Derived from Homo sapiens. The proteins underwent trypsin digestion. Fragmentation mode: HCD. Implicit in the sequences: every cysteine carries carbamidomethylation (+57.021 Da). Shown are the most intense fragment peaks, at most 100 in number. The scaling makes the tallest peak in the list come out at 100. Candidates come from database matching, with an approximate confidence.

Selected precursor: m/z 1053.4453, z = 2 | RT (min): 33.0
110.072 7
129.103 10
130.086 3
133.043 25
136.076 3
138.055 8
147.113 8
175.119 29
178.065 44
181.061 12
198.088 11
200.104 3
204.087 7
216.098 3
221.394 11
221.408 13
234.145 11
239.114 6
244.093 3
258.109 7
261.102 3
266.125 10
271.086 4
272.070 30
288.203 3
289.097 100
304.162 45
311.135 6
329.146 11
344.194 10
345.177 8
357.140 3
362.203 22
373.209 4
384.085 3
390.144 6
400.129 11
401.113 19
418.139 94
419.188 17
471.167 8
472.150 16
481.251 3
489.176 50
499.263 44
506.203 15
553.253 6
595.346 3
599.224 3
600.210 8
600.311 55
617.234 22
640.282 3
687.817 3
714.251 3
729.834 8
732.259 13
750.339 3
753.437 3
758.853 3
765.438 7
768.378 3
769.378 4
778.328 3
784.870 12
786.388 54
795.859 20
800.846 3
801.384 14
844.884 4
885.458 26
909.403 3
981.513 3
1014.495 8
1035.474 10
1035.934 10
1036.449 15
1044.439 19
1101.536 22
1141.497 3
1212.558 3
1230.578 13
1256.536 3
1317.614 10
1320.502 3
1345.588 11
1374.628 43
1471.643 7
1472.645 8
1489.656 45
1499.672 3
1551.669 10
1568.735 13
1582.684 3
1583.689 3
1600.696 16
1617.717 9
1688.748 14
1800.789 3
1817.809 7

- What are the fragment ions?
  147.113 y1 +K, 234.145 y2 +S, 362.203 y3 +Q, 499.263 y4 +H, 600.311 y5 +T, 786.388 y6 +W, 885.458 y7 +V, 1014.495 y8 +E, 1101.536 y9 +S, 1230.578 y10 +E, 1317.614 y11 +S, 1374.628 y12 +G, 687.817 y12²⁺, 1489.656 y13 +N[Deamidated], 1617.717 y14 +Q, 1688.748 y15 +A, 844.884 y15²⁺, 1817.809 y16 +E, 909.403 y16²⁺, 289.097 b2 +CQ, 418.139 b3 +E, 489.176 b4 +A, 617.234 b5 +Q, 732.259 b6 +N[Deamidated], 1320.502 b12, 129.103 y1-H2O, 130.086 y1-NH3, 344.194 y3-H2O, 345.177 y3-NH3, 481.251 y4-H2O, 768.378 y6-H2O, 1212.558 y10-H2O, 1471.643 y13-H2O, 1600.696 y14-NH3, 800.846 y14-NH3²⁺, 271.086 b2-H2O, 272.070 b2-NH3, 400.129 b3-H2O, 401.113 b3-NH3, 471.167 b4-H2O, 472.150 b4-NH3, 599.224 b5-H2O, 600.210 b5-NH3, 714.251 b6-H2O, 133.043 a1, 261.102 a2, 390.144 a3, 1044.439 precursor-H2O²⁺, 198.088 internal-QS-H2O, 200.104 internal-AQ, 216.098 internal-QS, 239.114 internal-TH, 244.093 internal-QN[Deamidated], 258.109 internal-QE, 266.125 internal-HQ, 311.135 internal-QEA-H2O, 329.146 internal-QEA, 553.253 internal-WTHQ, 110.072 immonium H, 1472.645 y13-H2O iso1

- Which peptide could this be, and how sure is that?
  CQEAQN[Deamidated]GSESEVWTHQSK - 0.99